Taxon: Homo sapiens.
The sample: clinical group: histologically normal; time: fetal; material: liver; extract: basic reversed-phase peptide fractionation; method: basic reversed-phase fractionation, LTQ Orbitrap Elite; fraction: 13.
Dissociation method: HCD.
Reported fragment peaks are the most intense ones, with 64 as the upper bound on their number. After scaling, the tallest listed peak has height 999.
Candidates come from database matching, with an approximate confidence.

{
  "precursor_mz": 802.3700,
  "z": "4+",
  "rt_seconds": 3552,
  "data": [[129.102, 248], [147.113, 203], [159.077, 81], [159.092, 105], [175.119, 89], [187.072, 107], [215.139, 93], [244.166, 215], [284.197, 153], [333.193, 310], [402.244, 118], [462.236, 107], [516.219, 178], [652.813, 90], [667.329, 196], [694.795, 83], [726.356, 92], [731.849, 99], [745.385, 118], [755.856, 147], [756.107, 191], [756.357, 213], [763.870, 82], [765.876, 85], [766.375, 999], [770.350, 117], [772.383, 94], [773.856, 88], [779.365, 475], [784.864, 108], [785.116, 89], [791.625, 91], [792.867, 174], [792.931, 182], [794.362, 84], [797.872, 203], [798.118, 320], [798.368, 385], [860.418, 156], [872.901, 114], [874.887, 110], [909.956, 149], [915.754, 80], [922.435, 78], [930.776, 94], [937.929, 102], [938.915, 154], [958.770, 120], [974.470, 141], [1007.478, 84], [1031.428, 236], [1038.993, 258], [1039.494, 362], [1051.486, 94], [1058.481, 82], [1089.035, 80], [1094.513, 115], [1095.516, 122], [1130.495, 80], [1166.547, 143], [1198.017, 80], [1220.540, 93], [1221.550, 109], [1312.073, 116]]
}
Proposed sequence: ADTENKENEVEEVKEEGPKEMTLDEWK (99%)
Modified residues: none; Error: -3.1 ppm; Bonds covered: 14 of 26
Fragment matches: y1-H2O at 129.102, y1 at 147.113, a2 at 159.077, Imm-W at 159.092, b2 at 187.072, y2 at 333.193, y3 at 462.236, b9++ at 516.219, y11++ at 667.329, b12++ at 694.795, y12++ at 731.849, y25++++ at 755.856, y25++++ isotope at 756.107, y25++++ 2nd isotope at 756.357, precursor-H2O++++ at 797.872, precursor-NH3++++ at 798.118, precursor-NH3++++ isotope at 798.368, y14++ at 860.418, b15++ at 872.901, y15++ at 909.956, b24+++ at 915.754, y7 at 922.435, y23+++ at 930.776, b25+++ at 958.770, y16++ at 974.470, y25+++ at 1007.478, b9 at 1031.428, y17++ at 1038.993, y17++ isotope at 1039.494, y8 at 1051.486, b10 at 1130.495